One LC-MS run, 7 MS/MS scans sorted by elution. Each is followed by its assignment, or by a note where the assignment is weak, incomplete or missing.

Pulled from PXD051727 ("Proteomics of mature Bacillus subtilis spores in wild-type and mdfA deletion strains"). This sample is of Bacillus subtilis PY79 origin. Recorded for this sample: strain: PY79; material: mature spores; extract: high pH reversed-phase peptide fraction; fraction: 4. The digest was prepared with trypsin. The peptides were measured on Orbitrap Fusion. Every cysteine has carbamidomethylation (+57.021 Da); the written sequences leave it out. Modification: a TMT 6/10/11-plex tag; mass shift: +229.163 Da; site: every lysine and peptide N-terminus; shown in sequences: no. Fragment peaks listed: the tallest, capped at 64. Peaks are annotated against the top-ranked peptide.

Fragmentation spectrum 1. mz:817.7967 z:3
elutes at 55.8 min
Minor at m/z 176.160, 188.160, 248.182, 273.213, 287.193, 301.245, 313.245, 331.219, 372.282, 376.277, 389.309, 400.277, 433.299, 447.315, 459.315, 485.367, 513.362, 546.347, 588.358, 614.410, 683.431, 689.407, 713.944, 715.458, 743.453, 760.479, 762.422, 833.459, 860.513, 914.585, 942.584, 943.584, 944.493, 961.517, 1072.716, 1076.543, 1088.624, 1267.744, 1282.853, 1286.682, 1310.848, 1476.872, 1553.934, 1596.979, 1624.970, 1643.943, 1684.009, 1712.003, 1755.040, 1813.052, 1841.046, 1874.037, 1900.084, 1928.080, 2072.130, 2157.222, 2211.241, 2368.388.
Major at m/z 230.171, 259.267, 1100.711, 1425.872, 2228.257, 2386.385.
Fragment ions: 230.171 intact tag, 287.193 b1, 372.282 a2, 376.277 y1, 400.277 b2, 459.315 y2-CH4SO, 485.367 a3, 513.362 b3, 546.347 y3-CH4SO, 588.358 internal TEK, 614.410 b4, 683.431 internal KPLD, 715.458 a5, 743.453 b5, 762.422 y5-CH4SO, 833.459 y6-CH4SO, 961.517 y7-CH4SO, 1072.716 a6, 1076.543 y8-CH4SO, 1100.711 b6, 1282.853 a8, 1286.682 y10-CH4SO, 1310.848 b8, 1425.872 b9, 1553.934 b10, 1596.979 a11, 1624.970 b11, 1643.943 y11-CH4SO, 1684.009 a12, 1712.003 b12, 1813.052 a13, 1841.046 b13, 1874.037 y13-CH4SO, 1900.084 a14, 1928.080 b14
Match: GLLTEKPLDQASESM(ox)K via the M+1 peak (confident, 99%)
Formula: C98[13C]12H187N22[15N]3O34S; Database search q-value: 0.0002; Residues whose order the peaks leave open: P7-L8

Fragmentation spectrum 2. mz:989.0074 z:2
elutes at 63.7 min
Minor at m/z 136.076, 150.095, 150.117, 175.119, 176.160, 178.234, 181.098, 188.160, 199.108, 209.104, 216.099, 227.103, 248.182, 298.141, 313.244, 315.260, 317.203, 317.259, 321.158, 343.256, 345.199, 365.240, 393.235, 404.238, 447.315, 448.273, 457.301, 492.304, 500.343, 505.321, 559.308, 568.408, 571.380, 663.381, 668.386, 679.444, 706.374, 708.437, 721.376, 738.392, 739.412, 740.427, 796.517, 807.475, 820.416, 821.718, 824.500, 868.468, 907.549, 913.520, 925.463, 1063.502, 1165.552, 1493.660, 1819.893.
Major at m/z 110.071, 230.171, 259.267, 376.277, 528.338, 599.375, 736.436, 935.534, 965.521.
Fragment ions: 136.076 imm. Y, 175.119 y1, 230.171 intact tag, 317.203 b1, 321.158 y2-NH3, 559.308 b3, 706.374 b4, 820.416 b5, 913.520 y7, 1063.502 b8
Match: SNQFNAGDTVYVIYR via the M+1 peak (likely, 75%)

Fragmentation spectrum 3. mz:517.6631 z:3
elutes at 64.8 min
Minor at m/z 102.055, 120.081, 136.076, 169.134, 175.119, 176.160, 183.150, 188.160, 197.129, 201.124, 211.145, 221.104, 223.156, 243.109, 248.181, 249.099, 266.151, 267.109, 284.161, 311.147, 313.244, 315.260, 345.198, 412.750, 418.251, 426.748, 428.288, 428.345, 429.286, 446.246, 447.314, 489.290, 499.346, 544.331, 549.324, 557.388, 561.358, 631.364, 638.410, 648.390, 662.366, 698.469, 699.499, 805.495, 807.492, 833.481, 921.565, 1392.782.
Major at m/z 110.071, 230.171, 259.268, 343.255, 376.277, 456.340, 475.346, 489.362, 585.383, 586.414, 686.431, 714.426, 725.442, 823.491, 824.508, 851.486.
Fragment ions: 102.055 imm. E, 110.071 imm. H, 183.150 internal LP-CO, 211.145 internal LP, 230.171 intact tag, 249.099 internal EH-H2O, 267.109 internal EH, 315.260 a1, 343.255 b1, 376.277 y1, 428.345 a2, 456.340 b2, 489.362 y2, 557.388 a3, 585.383 b3, 586.414 y3, 686.431 a4, 699.499 y4, 714.426 b4, 823.491 a5, 833.481 b5-H2O, 851.486 b5
Match: LLEEHLPLK via the M+1 peak (confident, 99%)
Formula: C67[13C]8H126N14[15N]2O18; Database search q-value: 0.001; Residues whose order the peaks leave open: none

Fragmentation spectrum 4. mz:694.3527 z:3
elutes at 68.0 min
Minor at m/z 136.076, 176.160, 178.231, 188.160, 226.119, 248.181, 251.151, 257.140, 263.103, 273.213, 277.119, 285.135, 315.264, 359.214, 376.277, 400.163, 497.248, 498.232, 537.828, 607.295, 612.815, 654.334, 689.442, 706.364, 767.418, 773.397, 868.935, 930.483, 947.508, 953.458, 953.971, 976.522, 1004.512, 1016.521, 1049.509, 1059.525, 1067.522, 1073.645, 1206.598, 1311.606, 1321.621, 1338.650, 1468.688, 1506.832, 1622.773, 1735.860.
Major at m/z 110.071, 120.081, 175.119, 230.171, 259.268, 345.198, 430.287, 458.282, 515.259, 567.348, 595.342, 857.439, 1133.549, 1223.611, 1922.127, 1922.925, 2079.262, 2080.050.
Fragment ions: 110.071 imm. H, 120.081 imm. F, 136.076 imm. Y, 175.119 y1, 226.119 internal PQ, 230.171 intact tag, 251.151 internal IH, 257.140 internal HF-CO, 263.103 internal FD, 277.119 internal FE, 285.135 internal HF, 345.198 b1, 400.163 internal HFD, 430.287 a2, 458.282 b2, 497.248 y4-H2O, 498.232 y4-NH3, 515.259 y4, 567.348 a3, 595.342 b3, 654.334 y5-NH3, 767.418 y6-NH3, 857.439 b5, 930.483 y7-NH3, 947.508 y7, 1004.512 b6, 1059.525 y8-NH3, 1133.549 b7, 1206.598 y9-NH3, 1223.611 y9, 1321.621 y10-NH3, 1338.650 y10, 1468.688 y11-NH3, 1622.773 y12, 1735.860 y13, 2080.050 p
Match: DIHFDFEYLRPQDR via the M+1 peak (confident, 99%)
Formula: C92[13C]4H139N24[15N]O27; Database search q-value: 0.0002; Residues whose order the peaks leave open: Y8-R10, P11-D13

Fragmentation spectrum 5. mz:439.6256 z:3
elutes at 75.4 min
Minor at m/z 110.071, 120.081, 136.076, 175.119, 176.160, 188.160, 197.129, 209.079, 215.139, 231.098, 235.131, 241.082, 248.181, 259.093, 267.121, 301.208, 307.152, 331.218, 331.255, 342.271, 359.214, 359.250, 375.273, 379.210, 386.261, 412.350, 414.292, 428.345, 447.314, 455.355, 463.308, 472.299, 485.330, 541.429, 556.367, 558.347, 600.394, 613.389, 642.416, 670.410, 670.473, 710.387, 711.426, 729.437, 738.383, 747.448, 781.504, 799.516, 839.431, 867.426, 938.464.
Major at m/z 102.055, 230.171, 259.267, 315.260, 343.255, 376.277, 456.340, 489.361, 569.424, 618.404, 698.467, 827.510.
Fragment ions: 102.055 imm. E, 230.171 intact tag, 231.098 internal EE-CO, 241.082 internal EE-H2O, 259.093 internal EE, 315.260 a1, 343.255 b1, 359.250 y1-NH3, 376.277 y1, 428.345 a2, 456.340 b2, 489.361 y2, 541.429 a3, 569.424 b3, 600.394 y3-H2O, 618.404 y3, 670.473 a4, 698.467 b4, 729.437 y4-H2O, 747.448 y4, 799.516 a5, 827.510 b5
Match: ILLEEIK via the M+1 peak (likely, 80%) or LILEELK via the M+1 peak (unlikely, 20%)
These differ only by I and L, which have the same mass.

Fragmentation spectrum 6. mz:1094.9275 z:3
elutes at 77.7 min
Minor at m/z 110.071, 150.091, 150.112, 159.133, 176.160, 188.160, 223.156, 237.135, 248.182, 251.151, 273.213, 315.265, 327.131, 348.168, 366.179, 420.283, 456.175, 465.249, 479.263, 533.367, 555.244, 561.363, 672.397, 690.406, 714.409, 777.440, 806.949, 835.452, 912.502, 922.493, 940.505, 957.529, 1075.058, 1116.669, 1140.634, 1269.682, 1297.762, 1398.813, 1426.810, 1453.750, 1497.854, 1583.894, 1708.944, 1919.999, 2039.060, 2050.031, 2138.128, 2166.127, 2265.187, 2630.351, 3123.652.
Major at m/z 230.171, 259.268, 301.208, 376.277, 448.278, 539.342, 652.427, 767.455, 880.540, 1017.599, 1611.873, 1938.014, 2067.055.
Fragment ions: 110.071 imm. H, 223.156 internal HI-CO, 230.171 intact tag, 237.135 internal VH, 251.151 internal HI, 273.213 a1, 301.208 b1, 327.131 internal PND, 366.179 internal HID, 376.277 y1, 420.283 a2, 448.278 b2, 456.175 internal PNDE, 465.249 internal EVVH, 479.263 internal HIDL, 533.367 a3, 539.342 y2, 555.244 internal PNDEV, 561.363 b3, 652.427 y3, 672.397 b4-H2O, 690.406 b4, 767.455 y4, 777.440 b5, 880.540 y5, 912.502 a6, 922.493 b6-H2O, 940.505 b6, 1017.599 y6, 1075.058 b15-NH3(2+), 1116.669 y7, 1297.762 b7, 1398.813 a8, 1426.810 b8, 1453.750 b21(2+), 1497.854 b9, 1708.944 b11, 1919.999 b13-H2O, 1938.014 b13, 2039.060 a14, 2050.031 b14-NH3, 2067.055 b14, 2138.128 a15, 2166.127 b15, 2265.187 b16, 2630.351 b19
Match: AFIESYKEANPNDEVVHIDLYK via the M+1 peak (confident, 99%)
Formula: C142[13C]12H236N31[15N]3O44; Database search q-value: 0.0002; Residues whose order the peaks leave open: N10-P11, N12-D13

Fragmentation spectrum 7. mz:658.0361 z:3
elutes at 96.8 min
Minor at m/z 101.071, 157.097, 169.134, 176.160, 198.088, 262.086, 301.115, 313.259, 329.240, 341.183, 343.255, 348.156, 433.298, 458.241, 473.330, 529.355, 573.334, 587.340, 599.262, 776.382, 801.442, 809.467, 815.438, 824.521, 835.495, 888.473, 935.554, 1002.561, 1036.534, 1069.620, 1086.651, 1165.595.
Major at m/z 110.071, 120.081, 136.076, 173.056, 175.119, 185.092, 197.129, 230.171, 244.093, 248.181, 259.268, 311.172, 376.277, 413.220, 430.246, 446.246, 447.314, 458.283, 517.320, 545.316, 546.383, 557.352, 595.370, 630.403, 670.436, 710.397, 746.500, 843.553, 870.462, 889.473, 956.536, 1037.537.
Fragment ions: 101.071 imm. Q, 110.071 imm. H, 120.081 imm. F, 175.119 y1, 230.171 intact tag, 343.255 b1, 458.283 b2, 529.355 a3, 557.352 b3, 670.436 b4, 776.382 y6, 889.473 y7, 935.554 b6, 1036.534 y8, 1037.537 y8 isotope
Match: IDVIHQFIETEIER via the M+1 peak (probable, 90%)
Formula: C86[13C]4H144N21[15N]O27; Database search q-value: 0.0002; Residues whose order the peaks leave open: H5-Q6, E9-E13